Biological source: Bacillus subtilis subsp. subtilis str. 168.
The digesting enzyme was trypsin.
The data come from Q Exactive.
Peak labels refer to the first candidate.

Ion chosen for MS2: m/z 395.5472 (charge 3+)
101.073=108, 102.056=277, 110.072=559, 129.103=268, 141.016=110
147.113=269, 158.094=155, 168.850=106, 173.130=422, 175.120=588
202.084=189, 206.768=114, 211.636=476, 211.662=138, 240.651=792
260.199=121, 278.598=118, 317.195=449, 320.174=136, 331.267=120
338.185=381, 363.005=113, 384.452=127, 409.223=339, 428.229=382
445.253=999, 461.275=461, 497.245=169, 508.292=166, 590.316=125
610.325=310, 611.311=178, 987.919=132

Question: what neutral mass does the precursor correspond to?
Computed: 1183.620 Da. Method: (m/z − 1.00728) × 3.

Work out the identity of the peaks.
* 102.056 = immonium E
* 110.072 = immonium H
* 129.103 = y1-H2O+
* 147.113 = y1+
* 173.130 = a2+
* 260.199 = y2+
* 320.174 = b3-H2O+
* 338.185 = b3+
* 409.223 = b4+
* 461.275 = y4+
* 508.292 = b5+
* 590.316 = y5+

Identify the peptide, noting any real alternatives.
SLHAVSESNIK (0.99)